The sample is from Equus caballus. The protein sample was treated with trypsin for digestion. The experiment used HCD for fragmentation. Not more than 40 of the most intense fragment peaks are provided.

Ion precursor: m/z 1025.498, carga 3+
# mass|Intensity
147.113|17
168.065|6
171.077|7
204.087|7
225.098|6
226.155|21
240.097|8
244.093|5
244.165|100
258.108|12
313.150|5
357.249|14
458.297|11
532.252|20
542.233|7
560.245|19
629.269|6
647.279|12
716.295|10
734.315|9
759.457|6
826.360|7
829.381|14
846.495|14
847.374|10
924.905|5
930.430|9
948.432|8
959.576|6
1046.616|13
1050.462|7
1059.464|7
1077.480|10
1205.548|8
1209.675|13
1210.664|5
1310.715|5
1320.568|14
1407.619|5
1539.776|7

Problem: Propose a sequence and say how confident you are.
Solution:
1. TSSFHSSLTEQDSKDNTYSLSSTLTLPK | 0.99

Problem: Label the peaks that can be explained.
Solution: y1+ = 147.113, y2+ = 244.165, y3+ = 357.249, y4+ = 458.297, y7+ = 759.457, y8+ = 846.495, y9+ = 959.576, y10+ = 1046.616, y11+ = 1209.675, y12+ = 1310.715, y14+ = 1539.776, b5+ = 560.245, b6+ = 647.279, b7+ = 734.315, b9+ = 948.432, b10+ = 1077.480, b11+ = 1205.548, b12+ = 1320.568, b13+ = 1407.619, y2-H2O+ = 226.155, b2-H2O+ = 171.077, b3-H2O+ = 258.108, b5-H2O+ = 542.233, b6-H2O+ = 629.269, b7-H2O+ = 716.295, b8-H2O+ = 829.381, b9-H2O+ = 930.430, b10-H2O+ = 1059.464, b17-NH3++ = 924.905, a5+ = 532.252, internal HS = 225.098, internal QD = 244.093

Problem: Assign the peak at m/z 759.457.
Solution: m/z 759.457 is identified as y7+, representing the last 7 residues (STLTLPK), charge 1+.

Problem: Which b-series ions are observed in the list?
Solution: b5, b6, b7, b9, b10, b11, b12 and b13.

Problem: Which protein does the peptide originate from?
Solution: Ig-like domain-containing protein (A0A3Q2LJM7), residues 86 to 113 (not unique: other genes encoding it, 3).